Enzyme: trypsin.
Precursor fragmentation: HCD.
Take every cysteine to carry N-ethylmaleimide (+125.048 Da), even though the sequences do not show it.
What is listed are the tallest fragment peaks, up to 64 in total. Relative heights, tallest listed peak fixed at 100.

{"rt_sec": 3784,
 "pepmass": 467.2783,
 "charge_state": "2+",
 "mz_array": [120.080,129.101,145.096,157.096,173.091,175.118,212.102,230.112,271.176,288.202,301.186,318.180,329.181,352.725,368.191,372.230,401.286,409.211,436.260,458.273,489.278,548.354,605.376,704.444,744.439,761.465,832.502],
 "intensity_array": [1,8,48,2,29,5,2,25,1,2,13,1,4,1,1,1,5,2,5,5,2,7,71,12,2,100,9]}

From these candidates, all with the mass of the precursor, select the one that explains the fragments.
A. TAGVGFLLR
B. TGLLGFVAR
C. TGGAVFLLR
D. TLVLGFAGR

A
The matched b and y ions number 12 for A, 2 for B, 5 for C and 2 for D.

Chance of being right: 0.99
Marked peaks: 120.080 Imm-F; 129.101 internal GV-CO; 145.096 a2; 157.096 internal GV; 173.091 b2; 175.118 y1; 212.102 b3-H2O; 230.112 b3; 271.176 y2-NH3; 288.202 y2; 301.186 a4; 318.180 internal GFL; 329.181 b4; 352.725 y6 2+; 368.191 b5-H2O; 401.286 y3; 458.273 p-H2O 2+; 548.354 y4; 605.376 y5; 704.444 y6; 744.439 y7-NH3; 761.465 y7; 832.502 y8